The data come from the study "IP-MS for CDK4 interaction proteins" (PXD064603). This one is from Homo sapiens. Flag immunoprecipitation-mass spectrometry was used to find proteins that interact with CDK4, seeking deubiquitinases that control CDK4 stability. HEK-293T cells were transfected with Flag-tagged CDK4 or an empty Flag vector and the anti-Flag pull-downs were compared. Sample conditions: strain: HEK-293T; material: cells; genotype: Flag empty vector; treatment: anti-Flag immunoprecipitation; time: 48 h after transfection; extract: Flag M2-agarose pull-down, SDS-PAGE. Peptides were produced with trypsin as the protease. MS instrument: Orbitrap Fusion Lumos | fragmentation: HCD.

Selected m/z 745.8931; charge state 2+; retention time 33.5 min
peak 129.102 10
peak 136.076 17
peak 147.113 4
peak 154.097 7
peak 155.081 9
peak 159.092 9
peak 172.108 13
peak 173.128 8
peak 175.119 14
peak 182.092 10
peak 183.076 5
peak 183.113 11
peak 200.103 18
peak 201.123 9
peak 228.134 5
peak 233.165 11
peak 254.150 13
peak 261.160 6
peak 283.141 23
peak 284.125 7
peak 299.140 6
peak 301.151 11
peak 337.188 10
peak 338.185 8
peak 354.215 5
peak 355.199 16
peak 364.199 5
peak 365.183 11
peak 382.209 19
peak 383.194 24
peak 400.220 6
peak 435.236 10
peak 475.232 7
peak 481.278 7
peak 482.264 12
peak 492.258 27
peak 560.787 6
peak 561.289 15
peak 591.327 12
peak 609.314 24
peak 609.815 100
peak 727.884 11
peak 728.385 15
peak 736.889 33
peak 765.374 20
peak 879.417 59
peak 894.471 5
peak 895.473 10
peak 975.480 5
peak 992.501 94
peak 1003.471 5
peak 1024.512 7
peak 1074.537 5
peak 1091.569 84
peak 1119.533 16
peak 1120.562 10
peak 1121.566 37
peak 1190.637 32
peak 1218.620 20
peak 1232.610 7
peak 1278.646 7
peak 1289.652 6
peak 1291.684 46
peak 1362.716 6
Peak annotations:
175.119 y1 +R
338.185 y2 +Y
435.236 y3 +P
492.258 y4 +G
591.327 y5 +V
765.374 y6 +C(pam)
383.194 y6²⁺
879.417 y7 +N
992.501 y8 +L
1091.569 y9 +V
1190.637 y10 +V
1291.684 y11 +T
1362.716 y12 +A
200.103 b2 +QA
301.151 b3 +T
400.220 b4 +V
475.232 y4-NH3
975.480 y8-NH3
1074.537 y9-NH3
182.092 b2-H2O
183.076 b2-NH3
283.141 b3-H2O
284.125 b3-NH3
382.209 b4-H2O
481.278 b5-H2O
482.264 b5-NH3
172.108 a2
736.889 precursor-H2O²⁺
155.081 internal-GP
173.128 internal-TV-CO
183.113 internal-TV-H2O
201.123 internal-TV
228.134 internal-LN
254.150 internal-VGP
136.076 imm. Y
First choice: QATVVLNC(pam)VGPYR
Confidence: fairly high
Theoretical neutral mass: 1489.7711 Da | Share of listed intensity explained: 63% | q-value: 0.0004 | From protein: Saccharopine dehydrogenase-like oxidoreductase (SCCPDH, Q8NBX0) | Organism: Homo sapiens